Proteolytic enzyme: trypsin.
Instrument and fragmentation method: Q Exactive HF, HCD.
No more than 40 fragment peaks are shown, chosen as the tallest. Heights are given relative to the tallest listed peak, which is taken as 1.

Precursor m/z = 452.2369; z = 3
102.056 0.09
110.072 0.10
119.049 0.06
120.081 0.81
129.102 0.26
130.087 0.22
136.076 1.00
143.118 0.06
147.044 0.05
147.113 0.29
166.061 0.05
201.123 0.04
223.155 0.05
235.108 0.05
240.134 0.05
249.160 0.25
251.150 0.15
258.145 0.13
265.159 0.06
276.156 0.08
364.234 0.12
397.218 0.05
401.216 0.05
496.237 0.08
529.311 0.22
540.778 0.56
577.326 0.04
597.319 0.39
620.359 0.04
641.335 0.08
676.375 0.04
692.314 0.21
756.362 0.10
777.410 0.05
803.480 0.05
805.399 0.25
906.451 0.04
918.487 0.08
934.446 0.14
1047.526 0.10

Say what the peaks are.
- 147.113: y1+
- 529.311: y4+
- 265.159: y4++
- 676.375: y5+
- 496.237: y8++
- 251.150: b2+
- 364.234: b3+
- 129.102: y1-H2O+
- 130.087: y1-NH3+
- 223.155: a2+
- 102.056: immonium E
- 110.072: immonium H
- 120.081: immonium F

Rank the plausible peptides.
1. IHIPDCFPERK (0.98)